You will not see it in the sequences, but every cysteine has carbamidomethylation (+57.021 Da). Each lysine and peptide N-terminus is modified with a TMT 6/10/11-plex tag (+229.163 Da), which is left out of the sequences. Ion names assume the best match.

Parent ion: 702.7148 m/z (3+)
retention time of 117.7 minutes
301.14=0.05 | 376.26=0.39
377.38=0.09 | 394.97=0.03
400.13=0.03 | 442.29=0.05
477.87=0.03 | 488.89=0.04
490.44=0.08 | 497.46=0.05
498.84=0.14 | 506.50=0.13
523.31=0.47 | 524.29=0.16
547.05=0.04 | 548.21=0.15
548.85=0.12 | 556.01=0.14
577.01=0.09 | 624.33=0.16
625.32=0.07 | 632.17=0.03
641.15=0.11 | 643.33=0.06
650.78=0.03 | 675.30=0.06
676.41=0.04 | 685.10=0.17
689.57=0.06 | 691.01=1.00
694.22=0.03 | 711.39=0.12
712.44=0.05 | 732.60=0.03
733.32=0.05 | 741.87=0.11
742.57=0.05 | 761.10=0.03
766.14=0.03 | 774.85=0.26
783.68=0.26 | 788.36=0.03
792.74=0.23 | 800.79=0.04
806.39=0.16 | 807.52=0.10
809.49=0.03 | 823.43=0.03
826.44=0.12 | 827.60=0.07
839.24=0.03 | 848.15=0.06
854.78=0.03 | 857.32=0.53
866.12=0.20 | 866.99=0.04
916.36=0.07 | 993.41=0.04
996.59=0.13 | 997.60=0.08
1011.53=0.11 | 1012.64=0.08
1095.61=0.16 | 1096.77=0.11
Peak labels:
y1 376.26
y2 523.31
y3 624.33
y4 711.39
y5 826.44
y6 2+ 477.87
y7 1011.53
y7 2+ 506.50
y8 2+ 556.01
y9 2+ 650.78
b2 442.29
b4 643.33
b5 806.39
b6 996.59
b6 2+ 498.84
b7 1095.61
b7 2+ 548.21
b8 2+ 577.01
b9 2+ 641.15
b11 2+ 741.87
b12 2+ 792.74
b13 2+ 866.12
a1 301.14
y1 M+1 377.38
y2 M+1 524.29
y4 M+1 712.44
b5 M+1 807.52
y5 M+1 827.60
b6 M+1 997.60
y7 M+1 1012.64
b7 M+1 1096.77
Shortlist:
* VLNSYW[+3.9949]VGQDSTFK [strong, 90%]
Mods: oxidation to kynurenine on W6 | Calculated monoisotopic mass: 2105.1199 Da | Precursor mass error: +1.3 ppm | Matched intensity: 54% | Cleavages seen: 11 of 13 | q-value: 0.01 | Organism: Paratrimastix pyriformis | Measured neutral mass: 2105.123 Da

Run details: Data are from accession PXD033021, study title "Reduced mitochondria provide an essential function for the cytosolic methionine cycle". The sample comes from Paratrimastix pyriformis. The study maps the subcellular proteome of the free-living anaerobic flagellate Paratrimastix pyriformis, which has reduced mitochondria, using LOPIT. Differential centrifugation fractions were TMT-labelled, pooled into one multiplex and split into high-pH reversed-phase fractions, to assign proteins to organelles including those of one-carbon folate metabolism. Recorded for this sample: material: cells; tmt channels: differential centrifugation subcellular fractions (LOPIT). The digestion used trypsin. Measured on Orbitrap Fusion (CID). Low-resolution MS/MS; allow 0.5 m/z on fragment masses.